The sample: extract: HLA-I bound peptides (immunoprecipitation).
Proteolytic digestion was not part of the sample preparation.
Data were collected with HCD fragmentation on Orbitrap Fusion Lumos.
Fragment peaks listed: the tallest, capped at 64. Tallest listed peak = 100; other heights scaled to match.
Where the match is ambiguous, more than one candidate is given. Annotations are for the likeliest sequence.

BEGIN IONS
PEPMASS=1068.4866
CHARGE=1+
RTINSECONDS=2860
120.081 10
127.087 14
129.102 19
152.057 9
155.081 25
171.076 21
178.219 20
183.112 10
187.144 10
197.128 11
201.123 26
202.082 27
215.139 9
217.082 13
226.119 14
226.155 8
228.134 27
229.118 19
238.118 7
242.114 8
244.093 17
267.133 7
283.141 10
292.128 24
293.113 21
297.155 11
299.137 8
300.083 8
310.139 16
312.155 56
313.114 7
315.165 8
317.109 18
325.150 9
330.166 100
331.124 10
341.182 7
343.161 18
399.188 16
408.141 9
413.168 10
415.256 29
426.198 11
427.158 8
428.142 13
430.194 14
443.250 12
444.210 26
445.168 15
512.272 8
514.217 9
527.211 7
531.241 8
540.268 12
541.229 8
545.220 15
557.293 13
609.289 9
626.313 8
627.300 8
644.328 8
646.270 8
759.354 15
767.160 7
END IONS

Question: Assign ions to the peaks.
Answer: y2 (310.139) | b2 (215.139) | b3 (330.166) | b4 (443.250) | b5 (557.293) | b6 (644.328) | b7 (759.354) | y2-H2O (292.128) | b5-NH3 (540.268) | b6-H2O (626.313) | b6-NH3 (627.300) | a2 (187.144) | a4 (415.256) | internal LNS-H2O (297.155) | internal SDQ-H2O (313.114) | internal LNS (315.165) | internal NSD (317.109) | internal SDQ (331.124) | internal DLN (343.161) | internal DLNS (430.194) | internal TDLN (444.210) | internal NSDQ (445.168)

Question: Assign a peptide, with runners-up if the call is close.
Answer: ITDLNSDQY
Confidence: confident

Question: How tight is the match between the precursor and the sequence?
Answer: Calculated m/z: 1068.4844; error: +2.1 ppm.